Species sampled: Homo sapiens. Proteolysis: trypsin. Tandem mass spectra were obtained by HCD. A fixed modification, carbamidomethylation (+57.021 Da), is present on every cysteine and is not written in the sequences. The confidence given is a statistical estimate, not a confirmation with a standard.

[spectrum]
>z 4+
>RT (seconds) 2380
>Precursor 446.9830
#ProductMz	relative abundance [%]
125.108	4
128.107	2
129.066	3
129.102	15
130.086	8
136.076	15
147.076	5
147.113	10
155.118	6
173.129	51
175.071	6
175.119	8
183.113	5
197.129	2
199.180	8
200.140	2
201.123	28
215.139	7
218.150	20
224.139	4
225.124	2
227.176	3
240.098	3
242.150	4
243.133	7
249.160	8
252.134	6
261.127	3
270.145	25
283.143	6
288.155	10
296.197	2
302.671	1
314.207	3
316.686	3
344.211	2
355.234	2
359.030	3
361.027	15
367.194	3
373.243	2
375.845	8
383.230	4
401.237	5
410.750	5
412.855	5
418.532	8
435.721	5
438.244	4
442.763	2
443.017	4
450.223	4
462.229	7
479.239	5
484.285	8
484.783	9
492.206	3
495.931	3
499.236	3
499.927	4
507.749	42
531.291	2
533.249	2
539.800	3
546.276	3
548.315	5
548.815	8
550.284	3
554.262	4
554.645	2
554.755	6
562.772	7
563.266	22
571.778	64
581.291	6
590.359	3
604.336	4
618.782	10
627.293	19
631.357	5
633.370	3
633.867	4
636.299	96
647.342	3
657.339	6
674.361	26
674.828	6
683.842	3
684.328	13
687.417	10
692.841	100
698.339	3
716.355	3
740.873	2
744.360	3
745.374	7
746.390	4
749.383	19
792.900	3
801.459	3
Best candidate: LSSLLEQGSHERLCR, confident, 99%
Mods: only the fixed ones
Formula: C73H125N25O25S
Monoisotopic mass: 1783.8999 Da
Precursor error: +1.7 ppm
Intensity explained: 64%
Bond coverage: 11 of 14
Measured neutral mass: 1783.903 Da
Ion assignments: 147.076 is internal-SS-28, 173.129 is a2, 175.071 is internal-SS, 175.119 is y1, 183.113 is b2-18, 199.180 is internal-LL-28, 201.123 is b2, 215.139 is internal-LE-28, 225.124 is internal-LE-18, 227.176 is internal-LL, 243.133 is internal-LE, 270.145 is b3-18, 288.155 is b3, 296.197 is internal-SLL-18, 302.671 is y4^2, 314.207 is internal-SLL, 367.194 is y5^2, 373.243 is a4, 383.230 is b4-18, 401.237 is b4, 435.721 is y6^2, 462.229 is y11^3, 479.239 is y7^2, 499.236 is y8-17^2, 499.927 is y12^3, 507.749 is y8^2, 562.772 is y9-18^2, 563.266 is y9-17^2, 571.778 is y9^2, 604.336 is y4, 627.293 is y10-18^2, 636.299 is y10^2, 683.842 is y11-18^2, 684.328 is y11-17^2, 692.841 is y11^2, 716.355 is y5-17, 740.873 is y12-17^2, 749.383 is y12^2, 792.900 is y13^2